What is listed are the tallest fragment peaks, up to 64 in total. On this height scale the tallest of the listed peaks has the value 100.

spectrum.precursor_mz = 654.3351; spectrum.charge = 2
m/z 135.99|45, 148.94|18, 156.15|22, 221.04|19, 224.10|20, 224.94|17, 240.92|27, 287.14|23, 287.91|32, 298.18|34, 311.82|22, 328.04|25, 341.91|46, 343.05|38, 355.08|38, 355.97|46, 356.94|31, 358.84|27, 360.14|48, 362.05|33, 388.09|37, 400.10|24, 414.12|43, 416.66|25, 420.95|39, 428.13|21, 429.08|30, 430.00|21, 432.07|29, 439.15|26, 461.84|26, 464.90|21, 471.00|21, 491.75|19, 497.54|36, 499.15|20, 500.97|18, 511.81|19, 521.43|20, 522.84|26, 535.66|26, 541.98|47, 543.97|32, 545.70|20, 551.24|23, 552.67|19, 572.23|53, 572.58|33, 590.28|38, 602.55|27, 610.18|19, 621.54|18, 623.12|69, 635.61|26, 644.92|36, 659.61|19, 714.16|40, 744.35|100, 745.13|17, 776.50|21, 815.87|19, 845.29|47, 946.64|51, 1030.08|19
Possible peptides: {"TLM(+15.99)TTPATSAAAR": "90%"}
Mods: oxidation on M3; Monoisotopic mass: 1306.6551 Da; Precursor error: +0.4 ppm; Intensity explained: 16%; Cleavages seen: 4 of 12; Source protein: 3-hydroxyacyl-CoA dehydrogenase (paaH2, Q0KCM8); Organism: Cupriavidus necator; Precursor neutral mass: 1306.656 Da; Stretches of unproven order: T1-M3, P6-S9, A10-R13
Labelled peaks: 388.09 y4, 744.35 y8, 845.29 y9, 946.64 y10, 362.05 b3, 644.92 precursor-H2O++

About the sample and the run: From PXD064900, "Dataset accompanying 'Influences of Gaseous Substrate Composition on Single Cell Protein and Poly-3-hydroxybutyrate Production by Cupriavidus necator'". The sample comes from Cupriavidus necator H16. Cell lysis and trypsin digestion by pressure cycling; nanoLC 240 min on Ultimate 3000 with Orbitrap Fusion Lumos, data-dependent OT-IT acquisition; label-free quantification in Proteome Discoverer. Recorded for this sample: strain: H16 (ATCC 17699); material: cell pellet; medium: defined minimal medium DSM 55 modified. The peptides result from digestion with trypsin. MS used: Orbitrap Fusion Lumos. The fragment scans are low resolution (about ±0.5 m/z).